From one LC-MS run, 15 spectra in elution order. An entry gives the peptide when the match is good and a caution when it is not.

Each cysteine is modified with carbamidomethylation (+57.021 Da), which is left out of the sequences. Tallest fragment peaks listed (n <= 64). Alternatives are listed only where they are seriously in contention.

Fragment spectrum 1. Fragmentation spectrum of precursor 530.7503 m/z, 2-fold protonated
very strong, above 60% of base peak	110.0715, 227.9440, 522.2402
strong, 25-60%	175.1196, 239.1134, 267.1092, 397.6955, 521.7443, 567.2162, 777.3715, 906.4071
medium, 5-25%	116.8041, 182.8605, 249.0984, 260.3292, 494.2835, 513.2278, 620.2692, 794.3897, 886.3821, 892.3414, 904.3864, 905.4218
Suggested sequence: HEANDYRR - 0.45
Labelled peaks: 110.0715 -> imm H; 522.2402 -> prec-17^2; 175.1196 -> y(1); 267.1092 -> b(2); 239.1134 -> a(2); 777.3715 -> y(6)-17; 521.7443 -> prec-18^2; 397.6955 -> y(6)^2; 567.2162 -> b(5); 906.4071 -> y(7)-17; 886.3821 -> b(7); 494.2835 -> y(3); 249.0984 -> b(2)-18; 794.3897 -> y(6); 905.4218 -> y(7)-18

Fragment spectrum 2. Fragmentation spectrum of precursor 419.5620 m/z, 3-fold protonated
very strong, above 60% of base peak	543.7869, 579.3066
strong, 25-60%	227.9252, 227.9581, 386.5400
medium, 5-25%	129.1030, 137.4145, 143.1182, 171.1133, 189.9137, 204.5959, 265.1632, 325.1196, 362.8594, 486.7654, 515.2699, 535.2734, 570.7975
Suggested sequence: VAGGGKEETRPR - 0.90
Labelled peaks: 579.3066 -> y(11)^2; 543.7869 -> y(10)^2; 386.5400 -> y(11)^3; 143.1182 -> a(2); 535.2734 -> y(10)-17^2; 362.8594 -> y(10)^3; 171.1133 -> b(2); 486.7654 -> y(8)^2; 515.2699 -> y(9)^2; 265.1632 -> y(4)^2; 570.7975 -> y(11)-17^2

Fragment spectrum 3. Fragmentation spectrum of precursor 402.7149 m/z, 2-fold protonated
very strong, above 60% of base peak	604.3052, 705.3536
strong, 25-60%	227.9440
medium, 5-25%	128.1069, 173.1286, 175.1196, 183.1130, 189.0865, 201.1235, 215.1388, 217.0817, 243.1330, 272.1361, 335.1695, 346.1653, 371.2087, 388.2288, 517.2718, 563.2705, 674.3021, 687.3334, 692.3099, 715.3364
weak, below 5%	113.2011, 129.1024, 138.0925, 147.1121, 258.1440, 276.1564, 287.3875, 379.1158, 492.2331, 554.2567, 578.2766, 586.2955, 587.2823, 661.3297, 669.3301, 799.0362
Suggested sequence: VTSEVNR - 0.90
Labelled peaks: 604.3052 -> y(5); 705.3536 -> y(6); 173.1286 -> a(2); 388.2288 -> y(3); 517.2718 -> y(4); 175.1196 -> y(1); 201.1235 -> b(2); 272.1361 -> y(2)-17; 217.0817 -> internal SE; 183.1130 -> b(2)-18; 371.2087 -> y(3)-17; 189.0865 -> internal TS; 587.2823 -> y(5)-17; 586.2955 -> y(5)-18

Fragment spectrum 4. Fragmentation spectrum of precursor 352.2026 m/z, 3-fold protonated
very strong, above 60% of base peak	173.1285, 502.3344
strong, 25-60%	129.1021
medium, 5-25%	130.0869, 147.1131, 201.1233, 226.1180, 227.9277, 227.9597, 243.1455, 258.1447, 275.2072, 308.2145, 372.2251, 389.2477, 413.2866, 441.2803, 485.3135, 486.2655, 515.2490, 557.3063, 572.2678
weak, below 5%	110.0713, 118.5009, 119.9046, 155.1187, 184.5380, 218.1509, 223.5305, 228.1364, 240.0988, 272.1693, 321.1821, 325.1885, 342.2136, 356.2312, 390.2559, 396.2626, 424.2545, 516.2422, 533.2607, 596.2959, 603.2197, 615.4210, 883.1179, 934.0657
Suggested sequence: unidentified

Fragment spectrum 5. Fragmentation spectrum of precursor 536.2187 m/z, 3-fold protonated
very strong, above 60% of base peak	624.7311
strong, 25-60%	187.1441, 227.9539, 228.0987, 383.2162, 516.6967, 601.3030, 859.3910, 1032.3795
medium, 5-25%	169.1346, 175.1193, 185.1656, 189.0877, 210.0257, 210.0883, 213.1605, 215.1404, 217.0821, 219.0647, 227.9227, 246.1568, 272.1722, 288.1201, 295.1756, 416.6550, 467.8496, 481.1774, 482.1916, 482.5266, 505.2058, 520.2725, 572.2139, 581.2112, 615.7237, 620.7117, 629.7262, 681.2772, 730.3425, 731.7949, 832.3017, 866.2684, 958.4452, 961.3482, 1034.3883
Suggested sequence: no reliable match

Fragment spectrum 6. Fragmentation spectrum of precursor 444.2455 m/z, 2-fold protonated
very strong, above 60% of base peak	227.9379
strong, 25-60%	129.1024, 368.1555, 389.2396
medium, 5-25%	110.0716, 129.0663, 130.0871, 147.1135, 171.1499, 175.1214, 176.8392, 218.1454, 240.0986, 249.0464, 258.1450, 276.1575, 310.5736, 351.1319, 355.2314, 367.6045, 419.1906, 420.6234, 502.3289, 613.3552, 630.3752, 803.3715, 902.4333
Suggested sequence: unknown

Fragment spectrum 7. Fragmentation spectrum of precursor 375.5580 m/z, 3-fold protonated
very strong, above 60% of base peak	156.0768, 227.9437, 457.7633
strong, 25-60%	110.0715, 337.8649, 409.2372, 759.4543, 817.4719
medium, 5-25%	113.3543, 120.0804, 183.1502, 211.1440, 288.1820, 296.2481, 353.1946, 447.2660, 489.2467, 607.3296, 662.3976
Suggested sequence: IPPPLVHSKH - 0.80
Labelled peaks: 457.7633 -> y(8)^2; 156.0768 -> y(1); 409.2372 -> y(7)^2; 110.0715 -> imm H; 817.4719 -> y(7); 337.8649 -> y(9)^3; 353.1946 -> y(3)-18; 607.3296 -> y(5); 183.1502 -> a(2); 211.1440 -> b(2); 662.3976 -> internal PLVHSK

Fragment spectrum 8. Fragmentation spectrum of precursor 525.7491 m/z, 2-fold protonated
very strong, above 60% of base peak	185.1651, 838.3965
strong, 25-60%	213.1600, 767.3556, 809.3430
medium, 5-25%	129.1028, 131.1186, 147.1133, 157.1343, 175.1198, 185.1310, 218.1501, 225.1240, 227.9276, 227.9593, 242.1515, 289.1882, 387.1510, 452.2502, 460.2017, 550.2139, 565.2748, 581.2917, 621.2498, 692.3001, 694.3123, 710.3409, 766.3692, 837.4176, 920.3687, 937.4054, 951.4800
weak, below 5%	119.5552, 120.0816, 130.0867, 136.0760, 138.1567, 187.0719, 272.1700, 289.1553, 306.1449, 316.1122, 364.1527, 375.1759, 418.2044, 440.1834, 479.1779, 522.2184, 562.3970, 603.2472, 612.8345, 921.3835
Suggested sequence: LQDEFENR - 0.95
Labelled peaks: 809.3430 -> y(6); 920.3687 -> y(7)-17; 694.3123 -> y(5); 565.2748 -> y(4); 937.4054 -> y(7); 460.2017 -> y(7)-18^2; 242.1515 -> b(2); 225.1240 -> b(2)-17; 175.1198 -> y(1); 418.2044 -> y(3); 120.0816 -> imm F
Another precursor seems to contribute: VLAGQEYAAK [z=2] - 147.1133 -> y(1); 213.1600 -> b(2); 218.1501 -> y(2); 289.1882 -> y(3); 452.2502 -> y(4); 581.2917 -> y(5); 837.4176 -> y(8)

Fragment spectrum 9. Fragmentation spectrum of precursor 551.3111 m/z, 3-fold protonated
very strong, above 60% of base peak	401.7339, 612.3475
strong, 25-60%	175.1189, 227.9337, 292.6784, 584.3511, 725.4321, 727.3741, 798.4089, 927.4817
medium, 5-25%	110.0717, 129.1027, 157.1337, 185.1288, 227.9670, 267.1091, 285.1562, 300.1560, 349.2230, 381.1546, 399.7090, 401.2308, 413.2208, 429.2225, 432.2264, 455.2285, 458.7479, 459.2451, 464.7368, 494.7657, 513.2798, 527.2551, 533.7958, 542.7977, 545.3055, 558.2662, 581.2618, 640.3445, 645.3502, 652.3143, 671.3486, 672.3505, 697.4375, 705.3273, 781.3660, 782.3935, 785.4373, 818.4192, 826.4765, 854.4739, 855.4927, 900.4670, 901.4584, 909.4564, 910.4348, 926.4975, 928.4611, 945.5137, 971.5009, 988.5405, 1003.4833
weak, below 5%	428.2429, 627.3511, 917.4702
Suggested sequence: none found
Seems to contain ions of: VGQICLEQR [z=2] - 175.1189 -> y(1); 285.1562 -> b(3); 545.3055 -> y(4); 558.2662 -> b(5); 818.4192 -> y(6); 928.4611 -> b(8)

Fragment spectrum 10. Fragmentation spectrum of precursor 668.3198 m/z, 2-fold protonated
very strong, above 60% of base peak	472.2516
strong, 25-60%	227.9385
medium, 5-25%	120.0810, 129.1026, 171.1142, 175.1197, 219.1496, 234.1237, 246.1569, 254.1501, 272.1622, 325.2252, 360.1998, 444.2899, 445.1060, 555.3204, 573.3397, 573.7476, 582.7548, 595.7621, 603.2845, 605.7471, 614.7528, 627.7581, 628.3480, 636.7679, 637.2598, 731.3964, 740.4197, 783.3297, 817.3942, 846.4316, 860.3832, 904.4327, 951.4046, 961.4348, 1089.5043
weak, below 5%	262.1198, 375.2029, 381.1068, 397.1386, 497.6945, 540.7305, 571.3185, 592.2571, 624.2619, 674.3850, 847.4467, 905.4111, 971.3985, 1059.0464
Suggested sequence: NFLTEQGADGAGR - 0.85
Labelled peaks: 961.4348 -> y(10); 175.1197 -> y(1); 234.1237 -> a(2); 120.0810 -> imm F; 603.2845 -> y(7); 360.1998 -> y(4); 860.3832 -> y(9); 262.1198 -> b(2); 375.2029 -> b(3)

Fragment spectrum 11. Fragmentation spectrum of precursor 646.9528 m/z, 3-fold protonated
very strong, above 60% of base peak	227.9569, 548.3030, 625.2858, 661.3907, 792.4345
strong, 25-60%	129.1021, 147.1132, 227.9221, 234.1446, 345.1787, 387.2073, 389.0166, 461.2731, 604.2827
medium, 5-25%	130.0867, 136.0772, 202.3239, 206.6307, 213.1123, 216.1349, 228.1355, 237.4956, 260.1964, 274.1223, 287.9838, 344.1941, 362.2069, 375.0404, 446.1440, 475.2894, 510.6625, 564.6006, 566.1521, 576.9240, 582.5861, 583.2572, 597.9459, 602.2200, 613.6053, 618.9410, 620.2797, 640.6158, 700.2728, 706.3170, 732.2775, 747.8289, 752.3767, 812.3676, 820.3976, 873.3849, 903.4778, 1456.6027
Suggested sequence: unidentified

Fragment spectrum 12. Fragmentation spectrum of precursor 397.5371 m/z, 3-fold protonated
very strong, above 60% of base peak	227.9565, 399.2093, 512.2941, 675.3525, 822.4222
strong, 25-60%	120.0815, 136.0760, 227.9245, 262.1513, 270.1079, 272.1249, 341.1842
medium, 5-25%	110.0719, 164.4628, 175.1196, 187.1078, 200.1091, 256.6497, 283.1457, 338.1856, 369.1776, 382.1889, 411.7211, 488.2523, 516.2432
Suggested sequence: MAVVDIYHSR - 0.40
Labelled peaks: 399.2093 -> y(3); 675.3525 -> y(5); 136.0760 -> imm Y; 262.1513 -> y(2); 110.0719 -> imm H; 516.2432 -> b(5); 488.2523 -> a(5); 175.1196 -> y(1); 200.1091 -> y(3)^2; 338.1856 -> y(5)^2; 382.1889 -> y(3)-17

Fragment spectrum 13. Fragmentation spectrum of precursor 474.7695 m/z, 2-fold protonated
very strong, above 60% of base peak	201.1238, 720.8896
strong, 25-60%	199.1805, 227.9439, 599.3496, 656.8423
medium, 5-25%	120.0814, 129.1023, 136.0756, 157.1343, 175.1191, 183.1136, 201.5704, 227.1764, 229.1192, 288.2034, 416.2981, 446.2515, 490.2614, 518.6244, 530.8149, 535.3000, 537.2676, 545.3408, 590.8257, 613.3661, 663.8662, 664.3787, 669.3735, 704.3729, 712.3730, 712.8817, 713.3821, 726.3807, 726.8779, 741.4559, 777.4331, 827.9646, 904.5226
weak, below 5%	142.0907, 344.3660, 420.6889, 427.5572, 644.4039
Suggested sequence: no peptide assigned

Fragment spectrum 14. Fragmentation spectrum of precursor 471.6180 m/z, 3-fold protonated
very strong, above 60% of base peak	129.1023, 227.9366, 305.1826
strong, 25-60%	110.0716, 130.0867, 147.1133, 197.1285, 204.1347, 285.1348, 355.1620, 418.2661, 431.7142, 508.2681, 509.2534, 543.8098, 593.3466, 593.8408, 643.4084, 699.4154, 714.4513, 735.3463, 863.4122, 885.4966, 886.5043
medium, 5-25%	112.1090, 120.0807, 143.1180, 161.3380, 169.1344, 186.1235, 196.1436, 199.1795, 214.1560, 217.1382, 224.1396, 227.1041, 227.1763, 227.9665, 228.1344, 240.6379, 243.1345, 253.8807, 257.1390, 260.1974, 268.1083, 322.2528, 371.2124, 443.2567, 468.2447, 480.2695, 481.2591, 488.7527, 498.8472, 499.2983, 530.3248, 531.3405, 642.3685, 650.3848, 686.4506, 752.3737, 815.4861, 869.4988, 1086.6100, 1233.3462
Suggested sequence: unassigned

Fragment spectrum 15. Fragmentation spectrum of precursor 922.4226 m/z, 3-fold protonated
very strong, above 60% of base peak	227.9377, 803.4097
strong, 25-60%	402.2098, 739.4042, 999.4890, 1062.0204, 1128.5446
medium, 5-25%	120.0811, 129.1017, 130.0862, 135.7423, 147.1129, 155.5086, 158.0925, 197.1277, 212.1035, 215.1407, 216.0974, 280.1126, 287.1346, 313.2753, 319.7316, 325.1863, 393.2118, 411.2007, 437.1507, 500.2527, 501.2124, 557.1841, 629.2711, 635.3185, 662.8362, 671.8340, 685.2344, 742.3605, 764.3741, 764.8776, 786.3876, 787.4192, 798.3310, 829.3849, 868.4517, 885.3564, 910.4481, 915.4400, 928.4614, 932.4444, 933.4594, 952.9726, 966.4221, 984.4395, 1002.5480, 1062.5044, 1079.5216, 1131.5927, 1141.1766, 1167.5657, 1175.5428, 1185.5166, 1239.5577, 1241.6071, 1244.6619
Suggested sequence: none found
Seems to contain ions of: AYHEQLSVAEITNACFEPANQM(+15.99)VK [z=3] - 147.1129 -> y(1); 501.2124 -> b(4); 629.2711 -> b(5); 635.3185 -> y(5); 803.4097 -> y(7); 829.3849 -> b(7); 932.4444 -> y(8); 999.4890 -> b(9); 1079.5216 -> y(9); 1239.5577 -> y(10)

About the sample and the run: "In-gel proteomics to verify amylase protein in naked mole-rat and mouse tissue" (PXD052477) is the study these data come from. The study's record names Mus musculus and Heterocephalus glaber. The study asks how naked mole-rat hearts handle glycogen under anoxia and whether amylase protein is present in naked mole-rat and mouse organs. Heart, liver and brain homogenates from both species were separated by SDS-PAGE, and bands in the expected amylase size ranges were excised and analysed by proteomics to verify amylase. Recorded for this sample: extract: in-gel tryptic digest. Digest: trypsin. These are HCD spectra acquired on Orbitrap Exploris 480.